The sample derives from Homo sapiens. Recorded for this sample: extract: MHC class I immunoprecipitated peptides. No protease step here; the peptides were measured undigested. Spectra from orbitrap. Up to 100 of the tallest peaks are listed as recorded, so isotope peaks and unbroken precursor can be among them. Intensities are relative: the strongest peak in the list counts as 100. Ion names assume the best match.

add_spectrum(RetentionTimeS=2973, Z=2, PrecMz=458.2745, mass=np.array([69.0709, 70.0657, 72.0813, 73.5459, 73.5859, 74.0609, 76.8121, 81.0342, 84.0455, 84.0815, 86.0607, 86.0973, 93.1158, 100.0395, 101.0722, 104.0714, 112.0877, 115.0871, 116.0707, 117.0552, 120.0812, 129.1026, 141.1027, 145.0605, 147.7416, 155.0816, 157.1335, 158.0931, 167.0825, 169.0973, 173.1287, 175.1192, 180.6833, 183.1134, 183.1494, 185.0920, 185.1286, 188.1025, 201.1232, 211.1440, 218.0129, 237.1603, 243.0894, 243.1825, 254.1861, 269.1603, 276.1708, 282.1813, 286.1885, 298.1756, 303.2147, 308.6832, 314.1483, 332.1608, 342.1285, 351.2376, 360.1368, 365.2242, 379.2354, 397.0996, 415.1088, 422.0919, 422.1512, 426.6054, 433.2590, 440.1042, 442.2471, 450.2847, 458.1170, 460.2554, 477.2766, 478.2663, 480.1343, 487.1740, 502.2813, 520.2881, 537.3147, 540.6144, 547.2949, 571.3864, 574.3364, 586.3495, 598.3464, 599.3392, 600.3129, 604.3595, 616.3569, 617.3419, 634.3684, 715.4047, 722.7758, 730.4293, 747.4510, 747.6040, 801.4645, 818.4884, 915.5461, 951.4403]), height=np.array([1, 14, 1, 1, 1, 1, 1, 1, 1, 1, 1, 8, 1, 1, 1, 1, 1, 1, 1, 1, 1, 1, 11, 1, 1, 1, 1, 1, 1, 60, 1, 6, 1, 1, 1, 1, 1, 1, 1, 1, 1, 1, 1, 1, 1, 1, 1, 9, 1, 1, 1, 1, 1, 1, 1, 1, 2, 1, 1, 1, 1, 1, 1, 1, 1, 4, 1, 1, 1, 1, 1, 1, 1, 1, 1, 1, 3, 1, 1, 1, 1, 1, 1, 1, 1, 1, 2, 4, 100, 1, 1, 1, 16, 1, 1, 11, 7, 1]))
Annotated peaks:
- y1, 175.1192
- y2, 303.2147
- y3, 450.2847
- y4, 537.3147
- y4++, 269.1603
- y5, 634.3684
- y6, 747.4510
- y7, 818.4884
- b2, 169.0973
- b3, 282.1813
- b4, 379.2354
- y1-NH3, 158.0931
- y2-NH3, 286.1885
- y3-NH3, 433.2590
- y4-NH3, 520.2881
- y5-H2O, 616.3569
- y5-NH3, 617.3419
- y5-H2O++, 308.6832
- y6-NH3, 730.4293
- y6-H2O++, 365.2242
- y7-NH3, 801.4645
- a2, 141.1027
- a3, 254.1861
- a4, 351.2376
- parent, 915.5461
- internal AI-CO, 157.1335
- internal PS-H2O, 167.0825
- internal IP-CO, 183.1494
- internal PS, 185.0920
- internal AI, 185.1286
- internal IP, 211.1440
- internal FK, 276.1708
- internal IPS, 298.1756
- internal PSF-H2O, 314.1483
- internal PSF, 332.1608
- internal PSFK, 460.2554
- Imm-P, 70.0657
- Imm-K-NH3, 84.0815
- Imm-L/I, 86.0973
- Imm-R-NH3, 112.0877
- Imm-F, 120.0812
Leading candidate: PAIPSFKR
Estimated probability: 0.99
Modifications: none
Elemental formula: C43H70N12O10
Precursor mass error: +0.7 ppm
Share of listed intensity explained: 94%
Source protein: Alpha-methylacyl-CoA racemase (AMACR, Q9UHK6)
Protein positions: 335-342
Measured neutral mass: 914.534 Da
Residues whose order the peaks leave open: none